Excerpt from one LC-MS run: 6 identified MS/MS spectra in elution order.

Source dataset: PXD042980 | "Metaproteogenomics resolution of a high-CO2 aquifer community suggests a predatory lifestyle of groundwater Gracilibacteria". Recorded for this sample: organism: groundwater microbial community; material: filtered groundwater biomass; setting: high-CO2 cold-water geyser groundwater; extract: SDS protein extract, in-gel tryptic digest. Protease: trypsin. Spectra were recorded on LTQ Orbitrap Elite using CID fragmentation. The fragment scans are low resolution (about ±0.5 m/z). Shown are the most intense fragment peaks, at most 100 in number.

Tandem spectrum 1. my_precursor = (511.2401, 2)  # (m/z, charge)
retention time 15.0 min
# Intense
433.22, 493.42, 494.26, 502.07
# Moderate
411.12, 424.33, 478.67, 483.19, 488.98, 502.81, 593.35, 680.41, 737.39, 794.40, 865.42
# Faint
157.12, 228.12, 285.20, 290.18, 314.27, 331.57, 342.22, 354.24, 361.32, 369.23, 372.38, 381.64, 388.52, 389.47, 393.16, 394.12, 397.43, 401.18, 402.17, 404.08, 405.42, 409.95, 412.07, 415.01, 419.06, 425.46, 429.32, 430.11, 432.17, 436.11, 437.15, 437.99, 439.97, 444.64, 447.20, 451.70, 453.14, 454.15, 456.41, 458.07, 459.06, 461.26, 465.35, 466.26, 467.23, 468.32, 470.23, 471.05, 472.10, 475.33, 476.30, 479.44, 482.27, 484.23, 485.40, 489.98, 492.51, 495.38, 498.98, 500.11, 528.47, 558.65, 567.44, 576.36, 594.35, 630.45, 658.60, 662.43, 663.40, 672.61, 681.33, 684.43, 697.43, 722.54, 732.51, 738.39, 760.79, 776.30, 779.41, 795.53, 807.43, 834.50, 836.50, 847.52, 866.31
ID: GVAGGSVGM(ox)DR
Est. probability: 0.99
Close rivals: none found
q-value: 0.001
Annotated peaks:
  157.12 b2
  228.12 b3
  285.20 b4
  290.18 y2
  342.22 b5
  424.33 y9-H2O++
  429.32 b6
  433.22 y9++
  437.15 y3
  437.99 y3 iso1
  476.30 y4-H2O
  483.19 y10++
  494.26 y4
  495.38 y4 iso1
  502.07 precursor-H2O++
  567.44 b8-H2O
  593.35 y5
  594.35 y5 iso1
  680.41 y6
  681.33 y6 iso1
  737.39 y7
  738.39 y7 iso1
  794.40 y8
  795.53 y8 iso1
  865.42 y9
  866.31 y9 iso1

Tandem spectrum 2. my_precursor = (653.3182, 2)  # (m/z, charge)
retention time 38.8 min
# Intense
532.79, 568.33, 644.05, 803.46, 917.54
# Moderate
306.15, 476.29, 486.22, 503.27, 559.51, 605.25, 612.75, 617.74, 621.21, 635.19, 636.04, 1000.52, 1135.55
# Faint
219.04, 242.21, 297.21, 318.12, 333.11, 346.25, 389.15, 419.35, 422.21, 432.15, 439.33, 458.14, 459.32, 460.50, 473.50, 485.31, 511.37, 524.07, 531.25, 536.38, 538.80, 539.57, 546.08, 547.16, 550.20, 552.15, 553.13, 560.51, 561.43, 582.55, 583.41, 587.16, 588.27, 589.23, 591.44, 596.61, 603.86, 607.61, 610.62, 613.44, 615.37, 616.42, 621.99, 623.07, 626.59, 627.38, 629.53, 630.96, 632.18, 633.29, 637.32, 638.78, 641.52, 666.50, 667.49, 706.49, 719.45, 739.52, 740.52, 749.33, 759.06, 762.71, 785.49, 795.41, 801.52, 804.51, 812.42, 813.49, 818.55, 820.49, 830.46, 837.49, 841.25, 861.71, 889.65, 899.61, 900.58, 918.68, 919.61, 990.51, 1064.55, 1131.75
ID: AVAM(ox)NPTEGLMR
Est. probability: 0.99
Close rivals: none found
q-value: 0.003
Annotated peaks:
  242.21 b3
  306.15 y2
  389.15 b4
  419.35 y3
  476.29 y4
  485.31 b5-H2O
  486.22 b5-NH3
  503.27 b5
  532.79 y9++
  559.51 y10-H2O++
  568.33 y10++
  605.25 y5
  617.74 y11++
  644.05 precursor-H2O++
  785.49 y7-H2O
  803.46 y7
  804.51 y7 iso1
  812.42 b8-H2O
  830.46 b8
  917.54 y8
  918.68 y8 iso1
  1000.52 b10
  1064.55 y9
  1135.55 y10

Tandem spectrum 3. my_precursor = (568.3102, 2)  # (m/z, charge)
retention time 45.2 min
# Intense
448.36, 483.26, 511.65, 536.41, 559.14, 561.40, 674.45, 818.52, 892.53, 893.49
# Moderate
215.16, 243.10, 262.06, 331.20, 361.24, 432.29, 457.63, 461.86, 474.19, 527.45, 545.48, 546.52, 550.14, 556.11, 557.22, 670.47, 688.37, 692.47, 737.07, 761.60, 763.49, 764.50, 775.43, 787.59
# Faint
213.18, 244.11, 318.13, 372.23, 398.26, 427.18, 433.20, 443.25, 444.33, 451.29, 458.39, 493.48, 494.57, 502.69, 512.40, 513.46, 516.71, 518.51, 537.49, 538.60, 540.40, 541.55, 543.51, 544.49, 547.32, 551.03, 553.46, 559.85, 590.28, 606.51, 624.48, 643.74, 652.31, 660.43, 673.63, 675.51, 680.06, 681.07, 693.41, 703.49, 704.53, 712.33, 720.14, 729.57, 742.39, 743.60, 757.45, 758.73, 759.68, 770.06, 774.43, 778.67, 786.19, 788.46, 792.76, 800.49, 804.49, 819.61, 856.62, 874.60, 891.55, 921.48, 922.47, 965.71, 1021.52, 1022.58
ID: LGM(ox)GSLLSVSR
Est. probability: 0.99
Close rivals: none found
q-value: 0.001
Annotated peaks:
  262.06 y2
  318.13 b3
  361.24 y3
  448.36 y4
  483.26 y9++
  511.65 y10++
  559.14 precursor-H2O++
  561.40 y5
  670.47 b7-H2O
  674.45 y6
  675.51 y6 iso1
  688.37 b7
  757.45 b8-H2O
  761.60 y7
  775.43 b8
  800.49 y8-H2O
  818.52 y8
  819.61 y8 iso1
  874.60 b9
  1022.58 y10

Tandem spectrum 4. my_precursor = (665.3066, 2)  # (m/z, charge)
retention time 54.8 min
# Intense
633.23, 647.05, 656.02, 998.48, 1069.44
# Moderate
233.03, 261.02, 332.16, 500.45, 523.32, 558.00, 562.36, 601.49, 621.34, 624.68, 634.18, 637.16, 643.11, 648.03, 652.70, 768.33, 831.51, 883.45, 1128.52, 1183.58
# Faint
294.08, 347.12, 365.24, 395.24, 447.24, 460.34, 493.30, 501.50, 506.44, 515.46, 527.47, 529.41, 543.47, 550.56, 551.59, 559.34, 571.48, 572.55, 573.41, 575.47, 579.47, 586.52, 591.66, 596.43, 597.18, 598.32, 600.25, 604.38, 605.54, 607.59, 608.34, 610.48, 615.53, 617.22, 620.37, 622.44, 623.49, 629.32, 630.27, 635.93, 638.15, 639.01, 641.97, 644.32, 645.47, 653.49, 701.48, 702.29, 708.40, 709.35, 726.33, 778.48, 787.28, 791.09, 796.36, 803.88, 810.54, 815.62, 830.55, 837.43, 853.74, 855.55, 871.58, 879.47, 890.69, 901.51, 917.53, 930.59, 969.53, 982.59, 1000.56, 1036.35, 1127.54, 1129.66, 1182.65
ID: M(ox)IADDFQQAFK
Est. probability: 0.90
Close rivals: none found
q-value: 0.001
Annotated peaks:
  233.03 a2
  261.02 b2
  294.08 y2
  332.16 b3
  365.24 y3
  447.24 b4
  493.30 y4
  562.36 b5
  604.38 y5-NH3
  621.34 y5
  622.44 y5 iso1
  656.02 precursor-H2O++
  709.35 b6
  768.33 y6
  837.43 b7
  883.45 y7
  998.48 y8
  1036.35 b9
  1069.44 y9
  1182.65 y10
  1183.58 b10

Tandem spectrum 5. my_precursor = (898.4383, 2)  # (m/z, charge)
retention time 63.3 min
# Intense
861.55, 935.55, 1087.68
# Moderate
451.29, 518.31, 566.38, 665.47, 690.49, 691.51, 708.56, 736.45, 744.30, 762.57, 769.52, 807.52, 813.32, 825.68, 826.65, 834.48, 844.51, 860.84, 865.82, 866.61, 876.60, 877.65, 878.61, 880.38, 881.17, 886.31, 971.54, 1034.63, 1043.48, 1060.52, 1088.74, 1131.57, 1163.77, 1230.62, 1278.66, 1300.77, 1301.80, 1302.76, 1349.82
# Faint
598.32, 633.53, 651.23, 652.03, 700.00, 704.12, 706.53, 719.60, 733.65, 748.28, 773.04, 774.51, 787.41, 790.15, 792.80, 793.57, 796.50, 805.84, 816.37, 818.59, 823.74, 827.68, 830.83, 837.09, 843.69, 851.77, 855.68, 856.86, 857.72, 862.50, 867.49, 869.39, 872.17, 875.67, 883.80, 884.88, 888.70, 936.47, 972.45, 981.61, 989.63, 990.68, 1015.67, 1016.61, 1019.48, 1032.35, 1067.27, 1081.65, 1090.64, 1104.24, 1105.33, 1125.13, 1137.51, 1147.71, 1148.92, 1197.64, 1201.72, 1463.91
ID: GFQNADEVGAAAVDYLR
Est. probability: 0.99
Close rivals: none found
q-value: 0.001
Annotated peaks:
  451.29 y3
  518.31 b5
  566.38 y4
  665.47 y5
  736.45 y6
  744.30 b7-H2O
  796.50 y15++
  807.52 y7
  844.51 b8-NH3
  861.55 b8 or y8-NH3
  878.61 y8
  935.55 y9
  936.47 y9 iso1
  971.54 b10-H2O
  989.63 b10
  1034.63 y10
  1043.48 b11-NH3
  1060.52 b11
  1131.57 b12
  1163.77 y11
  1230.62 b13
  1278.66 y12
  1349.82 y13
  1463.91 y14

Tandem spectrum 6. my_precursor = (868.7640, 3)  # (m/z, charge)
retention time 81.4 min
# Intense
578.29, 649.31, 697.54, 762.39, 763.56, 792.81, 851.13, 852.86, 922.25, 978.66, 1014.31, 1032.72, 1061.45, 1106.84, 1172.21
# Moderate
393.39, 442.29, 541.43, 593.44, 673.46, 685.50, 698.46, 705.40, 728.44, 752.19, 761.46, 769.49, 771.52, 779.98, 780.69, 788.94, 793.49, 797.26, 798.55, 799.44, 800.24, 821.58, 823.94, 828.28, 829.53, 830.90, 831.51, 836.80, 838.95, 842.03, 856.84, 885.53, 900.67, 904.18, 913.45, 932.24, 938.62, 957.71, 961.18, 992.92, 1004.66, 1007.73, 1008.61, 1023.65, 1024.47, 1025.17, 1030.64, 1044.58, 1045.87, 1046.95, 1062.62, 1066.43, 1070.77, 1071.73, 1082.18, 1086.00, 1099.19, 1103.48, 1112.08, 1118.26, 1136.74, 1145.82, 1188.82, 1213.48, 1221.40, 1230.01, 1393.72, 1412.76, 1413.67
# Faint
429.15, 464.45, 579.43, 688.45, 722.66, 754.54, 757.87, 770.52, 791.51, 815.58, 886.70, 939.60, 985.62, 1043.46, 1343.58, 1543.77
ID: EIAQVGSISANSDASIGEIIANAMDK
Est. probability: 0.99
Close rivals: none found
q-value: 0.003
Annotated peaks:
  442.29 b4
  578.29 y5
  579.43 y5 iso1
  649.31 y6
  762.39 y7
  798.55 b8
  799.44 b8 iso1
  885.53 b9
  904.18 y18++
  922.25 b19++
  978.66 b20++
  1014.31 b21++
  1032.72 y21++
  1061.45 y10
  1062.62 y10 iso1
  1082.18 y22++
  1106.84 b23++
  1172.21 b24++
  1343.58 b14
  1543.77 b16